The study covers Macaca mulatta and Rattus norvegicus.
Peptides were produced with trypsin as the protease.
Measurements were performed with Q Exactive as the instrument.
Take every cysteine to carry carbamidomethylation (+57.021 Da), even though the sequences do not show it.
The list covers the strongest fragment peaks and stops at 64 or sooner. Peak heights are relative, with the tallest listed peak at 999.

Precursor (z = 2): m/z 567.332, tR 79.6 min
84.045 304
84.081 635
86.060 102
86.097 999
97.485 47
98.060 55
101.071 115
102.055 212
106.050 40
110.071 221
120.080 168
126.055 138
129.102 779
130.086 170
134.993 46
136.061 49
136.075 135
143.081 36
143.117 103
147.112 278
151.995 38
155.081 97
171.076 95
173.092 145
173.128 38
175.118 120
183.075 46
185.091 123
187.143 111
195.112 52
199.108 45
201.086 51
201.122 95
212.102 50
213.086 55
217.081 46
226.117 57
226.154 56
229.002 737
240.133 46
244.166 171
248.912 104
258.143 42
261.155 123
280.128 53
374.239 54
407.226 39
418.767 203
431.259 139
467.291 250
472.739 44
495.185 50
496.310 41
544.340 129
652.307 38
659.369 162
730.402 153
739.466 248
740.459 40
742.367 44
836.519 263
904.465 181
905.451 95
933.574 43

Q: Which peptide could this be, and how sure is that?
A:
1) EAPPPALLTPK, 99%

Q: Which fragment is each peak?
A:
147.112,y1
244.166,y2
739.466,y7
836.519,y8
418.767,y8++
933.574,y9
467.291,y9++
201.086,b2
129.102,y1-H2O
130.086,y1-NH3
226.154,y2-H2O
183.075,b2-H2O
280.128,b3-H2O
102.055,a1
173.092,a2
496.310,internal PALLT
84.045,E-H2O immonium
84.081,K-NH3 immonium
86.097,L/I immonium

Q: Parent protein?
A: Protein PRRC2A (PRRC2A, Q5TM26, Macaca mulatta), residues 1342 to 1352; the same sequence is also encoded elsewhere (other genes: 1).

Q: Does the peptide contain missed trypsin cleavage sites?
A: No site was missed.

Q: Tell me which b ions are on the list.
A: b2.